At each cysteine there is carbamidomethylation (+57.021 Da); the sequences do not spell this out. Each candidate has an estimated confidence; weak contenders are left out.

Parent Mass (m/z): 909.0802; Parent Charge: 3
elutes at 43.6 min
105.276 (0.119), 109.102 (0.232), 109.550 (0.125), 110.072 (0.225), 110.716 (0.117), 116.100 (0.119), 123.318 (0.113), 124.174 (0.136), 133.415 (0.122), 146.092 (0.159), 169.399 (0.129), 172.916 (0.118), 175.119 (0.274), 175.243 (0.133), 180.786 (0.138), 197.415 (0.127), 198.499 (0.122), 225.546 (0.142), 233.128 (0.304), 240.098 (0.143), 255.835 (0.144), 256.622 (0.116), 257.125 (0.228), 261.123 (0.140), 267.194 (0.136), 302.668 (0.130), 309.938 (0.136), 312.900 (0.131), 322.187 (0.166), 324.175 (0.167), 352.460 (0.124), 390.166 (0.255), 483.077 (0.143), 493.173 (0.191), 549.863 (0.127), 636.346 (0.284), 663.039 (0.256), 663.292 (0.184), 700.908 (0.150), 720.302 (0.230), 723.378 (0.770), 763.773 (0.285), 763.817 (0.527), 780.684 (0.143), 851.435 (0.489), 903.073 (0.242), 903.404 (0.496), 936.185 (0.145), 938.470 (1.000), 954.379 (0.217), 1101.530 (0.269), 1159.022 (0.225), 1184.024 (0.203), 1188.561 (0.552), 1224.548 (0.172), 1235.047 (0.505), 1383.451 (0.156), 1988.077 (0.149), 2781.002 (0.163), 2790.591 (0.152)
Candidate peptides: {"TGEKPYECVQCGKSYSQSSNLFR": "90%"}
Modifications: only the fixed ones; Error: -3.1 ppm; Share of listed intensity explained: 36%; Cleavages seen: 8 of 22; Protein match: Zinc finger protein 24 (ZNF24, P17028); Residues: 330-352; Species: Homo sapiens; Measured neutral mass: 2724.219 Da; Order not shown by the fragments: T1-K13, S19-L21
Ion assignments: 938.47 y8; 723.38 y6; 1188.56 y10; 903.40 precursor-NH3+++; 851.44 y7; 636.35 y5; 175.12 y1; 1101.53 y9; 390.17 internal PYE; 903.07 precursor-H2O+++; 322.19 y2

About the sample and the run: Species of origin: Homo sapiens. Recorded for this sample: strain: U2OS; material: cells; extract: SUMO-modified peptides enriched; method: Q Exactive HF, fractionated; fraction: fraction 4. Peptide fragmentation: HCD.